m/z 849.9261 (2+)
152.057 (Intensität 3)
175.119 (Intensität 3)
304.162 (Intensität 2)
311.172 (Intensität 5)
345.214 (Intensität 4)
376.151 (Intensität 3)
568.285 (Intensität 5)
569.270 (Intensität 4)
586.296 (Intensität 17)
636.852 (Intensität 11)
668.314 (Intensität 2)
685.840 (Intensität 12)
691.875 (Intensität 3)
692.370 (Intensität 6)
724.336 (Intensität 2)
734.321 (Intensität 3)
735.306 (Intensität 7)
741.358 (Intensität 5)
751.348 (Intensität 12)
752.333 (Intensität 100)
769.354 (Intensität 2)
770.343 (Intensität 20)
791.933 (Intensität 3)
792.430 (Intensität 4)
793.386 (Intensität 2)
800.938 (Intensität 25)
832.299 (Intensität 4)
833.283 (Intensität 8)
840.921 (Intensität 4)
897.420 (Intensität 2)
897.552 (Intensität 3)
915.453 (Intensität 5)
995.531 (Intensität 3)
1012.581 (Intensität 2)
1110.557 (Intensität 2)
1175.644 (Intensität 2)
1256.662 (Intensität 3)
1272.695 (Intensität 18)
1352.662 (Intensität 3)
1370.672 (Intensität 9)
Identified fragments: 345.214 -> y3, 668.314 -> y5, 995.531 -> y8, 1110.557 -> y9, 1370.672 -> y11, 685.840 -> y11^2+, 793.386 -> y13^2+, 897.552 -> y8-H3PO4, 1012.581 -> y9-H3PO4, 1175.644 -> y10-H3PO4, 1272.695 -> y11-H3PO4, 1352.662 -> y11-H2O, 636.852 -> y11-H3PO4^2+, 741.358 -> y12-NH3^2+, 311.172 -> b3-H2O, 1256.662 -> b11-H3PO4, 800.938 -> precursor-H3PO4^2+, 840.921 -> precursor-H2O^2+, 376.151 -> internal-PYD
Interpretation: LSQPYDTLLRS[+79.9663]PTK (highly likely)
Formula: C72H120N19O26P | Calculated mass: 1697.8390 Da | Mass error: -0.8 ppm | Order not fixed by the main ion series: S2-Q3, P4-Y5, T7-L9, R10-S11, P12-K14

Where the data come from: Species listed for the study: Saccharomyces cerevisiae and Homo sapiens. Recorded for this sample: extract: phosphopeptides (Fe(III)-IMAC enrichment). Note that the instrument was Orbitrap Fusion Lumos.